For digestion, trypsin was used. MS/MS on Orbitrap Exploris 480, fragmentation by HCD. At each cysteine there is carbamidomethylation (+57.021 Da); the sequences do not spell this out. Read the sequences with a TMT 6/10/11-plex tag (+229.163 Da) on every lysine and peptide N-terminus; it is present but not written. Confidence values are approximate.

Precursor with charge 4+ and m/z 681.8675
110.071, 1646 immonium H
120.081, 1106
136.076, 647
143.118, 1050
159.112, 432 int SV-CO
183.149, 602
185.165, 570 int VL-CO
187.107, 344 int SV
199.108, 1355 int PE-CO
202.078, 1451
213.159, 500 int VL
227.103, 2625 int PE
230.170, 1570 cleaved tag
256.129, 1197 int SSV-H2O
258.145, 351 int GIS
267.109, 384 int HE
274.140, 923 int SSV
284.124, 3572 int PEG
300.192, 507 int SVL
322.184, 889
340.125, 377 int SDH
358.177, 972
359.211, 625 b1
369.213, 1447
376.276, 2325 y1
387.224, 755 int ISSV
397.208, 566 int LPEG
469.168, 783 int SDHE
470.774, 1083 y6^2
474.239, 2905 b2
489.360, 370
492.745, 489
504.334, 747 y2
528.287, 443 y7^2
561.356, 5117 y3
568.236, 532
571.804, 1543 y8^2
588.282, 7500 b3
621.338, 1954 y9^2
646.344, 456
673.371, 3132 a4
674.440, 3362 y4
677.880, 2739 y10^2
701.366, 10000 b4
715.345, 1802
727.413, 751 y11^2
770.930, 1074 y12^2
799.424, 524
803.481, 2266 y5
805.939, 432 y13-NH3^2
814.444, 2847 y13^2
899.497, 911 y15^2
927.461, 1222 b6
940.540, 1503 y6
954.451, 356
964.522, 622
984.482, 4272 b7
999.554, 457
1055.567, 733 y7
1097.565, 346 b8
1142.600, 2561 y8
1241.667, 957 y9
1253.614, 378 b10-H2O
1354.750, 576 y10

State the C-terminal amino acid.
That is lysine (K).

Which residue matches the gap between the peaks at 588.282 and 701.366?
It works out to 113.084, which fits leucine or isoleucine (L/I) (residue mass 113.084).

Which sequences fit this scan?
EN(deam)NLPEGISSVLVSDHEIGQK
Confidence: 0.95

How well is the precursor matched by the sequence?
The error is +0.9 ppm relative to the theoretical m/z of 681.8669.

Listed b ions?
b1, b2, b3, b4, b6, b7 and b8.

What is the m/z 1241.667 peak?
m/z 1241.667 is due to y9, that is, the last 9 residues (VSDHEIGQK), charge 1+.